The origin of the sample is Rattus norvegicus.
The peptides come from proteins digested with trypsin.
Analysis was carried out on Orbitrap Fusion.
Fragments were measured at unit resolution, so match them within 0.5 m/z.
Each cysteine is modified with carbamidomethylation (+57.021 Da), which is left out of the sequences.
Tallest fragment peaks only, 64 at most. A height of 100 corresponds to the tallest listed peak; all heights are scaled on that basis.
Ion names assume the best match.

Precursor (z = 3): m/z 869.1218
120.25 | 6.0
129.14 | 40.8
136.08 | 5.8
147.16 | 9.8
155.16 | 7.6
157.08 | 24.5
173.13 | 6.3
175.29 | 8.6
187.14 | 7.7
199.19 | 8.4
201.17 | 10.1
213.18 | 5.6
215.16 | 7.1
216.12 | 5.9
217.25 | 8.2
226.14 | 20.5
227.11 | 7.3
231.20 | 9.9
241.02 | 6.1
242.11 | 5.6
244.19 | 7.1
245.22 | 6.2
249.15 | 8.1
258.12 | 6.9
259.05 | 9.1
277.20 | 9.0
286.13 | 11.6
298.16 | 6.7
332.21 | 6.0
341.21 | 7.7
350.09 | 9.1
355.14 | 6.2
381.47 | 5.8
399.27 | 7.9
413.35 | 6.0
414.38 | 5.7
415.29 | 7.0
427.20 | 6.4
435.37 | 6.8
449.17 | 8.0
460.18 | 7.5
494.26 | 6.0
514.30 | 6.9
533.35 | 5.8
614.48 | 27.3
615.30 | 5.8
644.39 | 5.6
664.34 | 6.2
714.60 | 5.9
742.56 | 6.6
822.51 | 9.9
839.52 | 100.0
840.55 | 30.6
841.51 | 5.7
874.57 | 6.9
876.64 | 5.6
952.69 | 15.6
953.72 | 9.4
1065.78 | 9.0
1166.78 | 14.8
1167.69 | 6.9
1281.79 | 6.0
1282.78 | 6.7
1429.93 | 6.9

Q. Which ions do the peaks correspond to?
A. 175.29 y1 +R; 259.05 y4++ +ITQ; 614.48 y5 +P; 742.56 y6 +K; 839.52 y7 +P; 952.69 y8 +I; 1065.78 y9 +L; 1166.78 y10 +T; 1281.79 y11 +D; 157.08 b2 +GV; 286.13 b3 +E; 415.29 b4 +E; 822.51 y7-NH3; 129.14 a2; 258.12 a3; 120.25 Imm-F; 615.30 y5 13C; 840.55 y7 13C; 953.72 y8 13C; 1167.69 y10 13C

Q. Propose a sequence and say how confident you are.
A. GVEENSLDSFVFDTLIPKPITQR (prob. 0.99)

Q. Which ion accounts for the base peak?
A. The signal at m/z 839.52 corresponds to y7, namely the last 7 residues (PKPITQR), charge 1+.

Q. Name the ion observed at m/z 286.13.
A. You are looking at b3 at m/z 286.13, which corresponds to the first 3 residues (GVE), charge 1+.